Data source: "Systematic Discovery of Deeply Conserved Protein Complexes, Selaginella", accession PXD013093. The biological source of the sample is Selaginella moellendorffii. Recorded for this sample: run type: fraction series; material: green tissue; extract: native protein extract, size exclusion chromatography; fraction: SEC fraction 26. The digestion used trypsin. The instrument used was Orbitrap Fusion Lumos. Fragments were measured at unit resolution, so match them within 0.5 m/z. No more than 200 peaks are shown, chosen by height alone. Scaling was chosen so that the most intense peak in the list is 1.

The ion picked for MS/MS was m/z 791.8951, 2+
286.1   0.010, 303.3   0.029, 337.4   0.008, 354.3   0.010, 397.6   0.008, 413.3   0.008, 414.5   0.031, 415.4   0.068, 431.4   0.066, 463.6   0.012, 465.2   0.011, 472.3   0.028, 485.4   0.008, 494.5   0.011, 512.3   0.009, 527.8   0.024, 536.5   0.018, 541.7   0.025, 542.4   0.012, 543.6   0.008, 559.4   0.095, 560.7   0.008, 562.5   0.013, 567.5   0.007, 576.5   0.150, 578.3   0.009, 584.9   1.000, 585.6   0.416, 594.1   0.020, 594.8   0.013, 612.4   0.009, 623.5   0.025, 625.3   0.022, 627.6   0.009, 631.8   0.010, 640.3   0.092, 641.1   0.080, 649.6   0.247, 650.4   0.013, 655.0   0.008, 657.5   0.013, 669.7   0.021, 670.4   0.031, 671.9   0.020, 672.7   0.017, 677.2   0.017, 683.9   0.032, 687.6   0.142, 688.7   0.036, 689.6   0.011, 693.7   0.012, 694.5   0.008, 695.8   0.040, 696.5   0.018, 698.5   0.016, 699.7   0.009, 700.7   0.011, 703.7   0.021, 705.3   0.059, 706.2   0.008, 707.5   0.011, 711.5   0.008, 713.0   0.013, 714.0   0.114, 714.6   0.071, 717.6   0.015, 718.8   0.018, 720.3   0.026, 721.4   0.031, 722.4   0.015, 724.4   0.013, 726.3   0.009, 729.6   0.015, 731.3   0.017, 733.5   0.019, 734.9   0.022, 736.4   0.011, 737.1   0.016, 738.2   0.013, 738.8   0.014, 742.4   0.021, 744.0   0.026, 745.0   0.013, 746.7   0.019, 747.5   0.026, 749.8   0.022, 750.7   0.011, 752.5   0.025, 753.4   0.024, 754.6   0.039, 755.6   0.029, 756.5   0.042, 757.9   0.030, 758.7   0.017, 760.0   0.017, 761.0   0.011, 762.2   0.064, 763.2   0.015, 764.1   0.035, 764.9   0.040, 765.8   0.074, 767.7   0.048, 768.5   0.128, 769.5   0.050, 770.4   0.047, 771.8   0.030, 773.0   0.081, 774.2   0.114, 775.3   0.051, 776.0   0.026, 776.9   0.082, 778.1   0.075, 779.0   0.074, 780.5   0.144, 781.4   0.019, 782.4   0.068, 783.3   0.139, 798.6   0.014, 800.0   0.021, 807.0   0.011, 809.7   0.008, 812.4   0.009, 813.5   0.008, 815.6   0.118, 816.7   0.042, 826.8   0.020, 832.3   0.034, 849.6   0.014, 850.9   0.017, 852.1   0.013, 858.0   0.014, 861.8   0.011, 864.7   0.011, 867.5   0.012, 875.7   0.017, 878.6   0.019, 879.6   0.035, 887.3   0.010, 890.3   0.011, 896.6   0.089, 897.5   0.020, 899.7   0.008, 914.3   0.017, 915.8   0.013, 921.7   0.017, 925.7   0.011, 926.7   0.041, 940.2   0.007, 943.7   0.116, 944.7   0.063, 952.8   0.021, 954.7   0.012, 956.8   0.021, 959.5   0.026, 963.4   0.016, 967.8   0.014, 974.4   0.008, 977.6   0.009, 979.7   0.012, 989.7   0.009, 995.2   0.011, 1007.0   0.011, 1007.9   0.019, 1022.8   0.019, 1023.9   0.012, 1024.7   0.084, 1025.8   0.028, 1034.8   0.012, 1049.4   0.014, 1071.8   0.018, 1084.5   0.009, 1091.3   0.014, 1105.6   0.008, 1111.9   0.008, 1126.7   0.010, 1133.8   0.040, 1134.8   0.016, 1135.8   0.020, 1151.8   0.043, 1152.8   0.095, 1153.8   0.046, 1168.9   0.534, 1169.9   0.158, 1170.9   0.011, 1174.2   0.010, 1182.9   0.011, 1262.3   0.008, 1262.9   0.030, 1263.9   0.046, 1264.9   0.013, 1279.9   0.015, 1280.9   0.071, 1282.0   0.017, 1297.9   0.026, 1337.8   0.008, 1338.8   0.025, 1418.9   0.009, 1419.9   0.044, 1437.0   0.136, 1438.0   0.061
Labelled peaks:
- 303.3: y(3)
- 431.4: y(4)
- 559.4: y(5)
- 687.6: y(6)
- 815.6: y(7)
- 943.7: y(8)
- 1168.9: y(10)
- 584.9: y(10)²⁺
- 1297.9: y(11)
- 649.6: y(11)²⁺
- 714.0: y(12)²⁺
- 415.4: b(4)
- 640.3: b(6)
- 768.5: b(7)
- 896.6: b(8)
- 1024.7: b(9)
- 1152.8: b(10)
- 1437.0: b(13)
- 414.5: y(4)-NH3
- 926.7: y(8)-NH3
- 1151.8: y(10)-NH3
- 623.5: b(6)-NH3
- 879.6: b(8)-NH3
- 1135.8: b(10)-NH3
- 1262.9: b(11)-H2O
- 1263.9: b(11)-NH3
- 1419.9: b(13)-NH3
- 783.3: parent-H2O²⁺
- 688.7: y(6) M+1
- 769.5: b(7) M+1
- 816.7: y(7) M+1
- 897.5: b(8) M+1
- 944.7: y(8) M+1
- 1025.8: b(9) M+1
- 1153.8: b(10) M+1
- 1169.9: y(10) M+1
- 1264.9: b(11)-NH3 M+1
- 1438.0: b(13) M+1
First choice: GVEEPQQQQQQGVK (confidence 99%)
Modifications: none
Chemical formula: C65H107N21O25
Explained intensity: 50%
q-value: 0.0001
Protein's organism: Selaginella moellendorffii
Precursor neutral mass: 1581.776 Da
Stretches of unproven order: G1-V2, P5-Q6, G12-V13